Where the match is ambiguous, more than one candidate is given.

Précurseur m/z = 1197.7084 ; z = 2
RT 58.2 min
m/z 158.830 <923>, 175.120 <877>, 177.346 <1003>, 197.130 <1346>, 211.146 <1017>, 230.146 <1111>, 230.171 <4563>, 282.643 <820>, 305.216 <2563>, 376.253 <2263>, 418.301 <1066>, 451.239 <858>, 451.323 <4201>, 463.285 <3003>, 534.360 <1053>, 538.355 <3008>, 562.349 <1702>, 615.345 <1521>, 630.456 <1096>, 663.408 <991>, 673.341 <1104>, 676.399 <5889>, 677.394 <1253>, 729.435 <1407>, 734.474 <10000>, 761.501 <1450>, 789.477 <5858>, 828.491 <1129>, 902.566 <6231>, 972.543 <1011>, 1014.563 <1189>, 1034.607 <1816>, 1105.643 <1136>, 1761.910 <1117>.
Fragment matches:
m/z 197.130: int(PV)
m/z 211.146: int(LP)
m/z 305.216: intact tag
m/z 376.253: b1
m/z 451.323: y1
m/z 463.285: b2
m/z 534.360: a3
m/z 538.355: y2
m/z 562.349: b3
m/z 676.399: b4
m/z 734.474: y4
m/z 789.477: b5
m/z 902.566: b6
Best hit: [+304.2071]-ASVNLLMANLESLPVSK[+304.2071], 99%
PTMs: a TMTpro tag on the N-terminus and a TMTpro tag on K17; Calculated monoisotopic mass: 2393.3849 Da; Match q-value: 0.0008; Neutral mass: 2393.402 Da; Residues the ladder does not order: M7-L13, P14-V15

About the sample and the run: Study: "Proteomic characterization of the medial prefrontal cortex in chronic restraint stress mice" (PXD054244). Derived from Mus musculus. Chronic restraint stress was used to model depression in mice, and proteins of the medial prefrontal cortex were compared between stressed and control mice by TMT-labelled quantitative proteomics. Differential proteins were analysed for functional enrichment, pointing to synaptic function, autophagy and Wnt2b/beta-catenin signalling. Enzyme used for proteolysis: trypsin. The mass spectrometer was Orbitrap Fusion Lumos.